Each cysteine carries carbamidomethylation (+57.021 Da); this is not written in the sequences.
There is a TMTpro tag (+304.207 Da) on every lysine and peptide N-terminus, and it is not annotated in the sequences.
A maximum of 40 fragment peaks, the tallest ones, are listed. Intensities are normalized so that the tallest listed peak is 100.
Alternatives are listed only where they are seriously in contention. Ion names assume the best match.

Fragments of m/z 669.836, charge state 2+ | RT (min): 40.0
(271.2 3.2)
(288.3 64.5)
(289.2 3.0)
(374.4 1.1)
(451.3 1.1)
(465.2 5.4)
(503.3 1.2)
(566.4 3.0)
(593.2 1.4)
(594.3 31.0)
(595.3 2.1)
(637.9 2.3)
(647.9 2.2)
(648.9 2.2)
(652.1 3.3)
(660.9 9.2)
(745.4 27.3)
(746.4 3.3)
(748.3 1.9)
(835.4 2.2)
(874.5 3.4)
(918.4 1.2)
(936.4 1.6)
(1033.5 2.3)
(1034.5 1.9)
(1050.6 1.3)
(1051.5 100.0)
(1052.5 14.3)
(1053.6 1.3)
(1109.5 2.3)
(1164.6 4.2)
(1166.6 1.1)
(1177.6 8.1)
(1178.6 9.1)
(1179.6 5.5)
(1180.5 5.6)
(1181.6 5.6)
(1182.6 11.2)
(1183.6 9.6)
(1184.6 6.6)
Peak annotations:
y2: 288.3
y7: 745.4
y8: 874.5
b1: 465.2
b2: 594.3
b4: 748.3
b5: 835.4
b6: 936.4
b7: 1051.5
b8: 1164.6
y2-NH3: 271.2
b6-H2O: 918.4
b7-H2O: 1033.5
a2: 566.4
precursor-H2O(2+): 660.9
b2 isotope: 595.3
y7 isotope: 746.4
b7 isotope: 1052.5
Candidate sequences:
  CEPGSTDLR (confidence 99%)
Elemental formula: C48[13C]7H92N14[15N]2O20S
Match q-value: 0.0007
Precursor neutral mass: 1337.657 Da
Order not shown by the fragments: P3-G4

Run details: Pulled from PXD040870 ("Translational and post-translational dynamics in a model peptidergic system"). Derived from Rattus norvegicus. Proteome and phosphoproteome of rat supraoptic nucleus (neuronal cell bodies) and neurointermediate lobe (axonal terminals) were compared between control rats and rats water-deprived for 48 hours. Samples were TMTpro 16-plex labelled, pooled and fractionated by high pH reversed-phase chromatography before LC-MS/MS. Experimental condition: strain: Sprague Dawley; material: supraoptic nucleus (neuronal cell bodies); group: treatments mixed within TMT plex: control and 48 h water deprivation; fraction: 12. Digestion: trypsin. Data were collected with CID fragmentation on Orbitrap Fusion Lumos. Fragments were measured at unit resolution, so match them within 0.5 m/z.